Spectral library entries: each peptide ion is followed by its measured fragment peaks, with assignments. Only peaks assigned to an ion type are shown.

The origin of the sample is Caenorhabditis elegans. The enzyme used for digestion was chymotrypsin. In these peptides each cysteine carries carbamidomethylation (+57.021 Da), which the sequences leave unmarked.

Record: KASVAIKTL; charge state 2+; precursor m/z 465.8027
(132.102 30)[y1+] (182.129 13)[b2-H2O+] (200.140 31)[b2+]
(215.139 33)[y2-H2O+] (229.155 38)[y4-NH3++] (233.150 100)[y2+]
(287.172 12)[b3+] (343.235 40)[y3-H2O+] (361.245 65)[y3+]
(429.283 17)[a5+] (439.266 16)[b5-H2O+] (457.278 46)[b5+]
(474.330 13)[y4+] (542.367 31)[a6+] (552.351 14)[b6-H2O+]
(570.361 65)[b6+] (698.456 22)[b7+] (781.494 11)[b8-H2O+]
(799.505 26)[b8+]
Chance of being right: 99%